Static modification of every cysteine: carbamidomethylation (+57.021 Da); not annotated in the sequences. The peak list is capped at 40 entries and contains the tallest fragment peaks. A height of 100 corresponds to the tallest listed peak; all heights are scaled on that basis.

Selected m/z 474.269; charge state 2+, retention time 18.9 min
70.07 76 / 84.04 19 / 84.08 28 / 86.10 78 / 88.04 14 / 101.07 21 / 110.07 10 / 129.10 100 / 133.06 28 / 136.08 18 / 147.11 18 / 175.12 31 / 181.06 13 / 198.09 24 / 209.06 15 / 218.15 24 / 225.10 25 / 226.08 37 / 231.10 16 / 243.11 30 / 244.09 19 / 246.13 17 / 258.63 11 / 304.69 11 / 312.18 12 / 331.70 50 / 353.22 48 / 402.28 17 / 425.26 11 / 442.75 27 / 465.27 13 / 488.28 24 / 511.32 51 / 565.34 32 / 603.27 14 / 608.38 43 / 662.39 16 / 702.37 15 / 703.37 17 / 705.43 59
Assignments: y_2 +KA = 218.15 | y_5 +PPV = 511.32 | y_6 +P = 608.38 | y_6 2+ = 304.69 | y_7 +P = 705.43 | y_7 2+ = 353.22 | b_2 +QN = 243.11 | b_2-H2O = 225.10 | b_2-NH3 = 226.08 | a_1 = 101.07 | p-H2O 2+ = 465.27 | internal PPPPV = 488.28 | immonium P = 70.07 | immonium Q-NH3 = 84.04 | immonium K-NH3 = 84.08
Peptide candidates: {"QNPPPPVKA": "secure, 99%"}
Elemental formula: C43H70N12O12; Monoisotopic mass: 946.5236 Da; Matched intensity: 45%; Backbone bonds with an ion: 4 of 8; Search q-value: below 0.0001

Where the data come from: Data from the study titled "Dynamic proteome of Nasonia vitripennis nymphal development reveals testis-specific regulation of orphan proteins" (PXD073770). The sample comes from Nasonia vitripennis. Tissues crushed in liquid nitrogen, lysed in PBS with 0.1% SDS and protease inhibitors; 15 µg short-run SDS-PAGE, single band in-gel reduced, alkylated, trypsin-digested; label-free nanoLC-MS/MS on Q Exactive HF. Protease: trypsin. The peptides were measured on Q Exactive HF.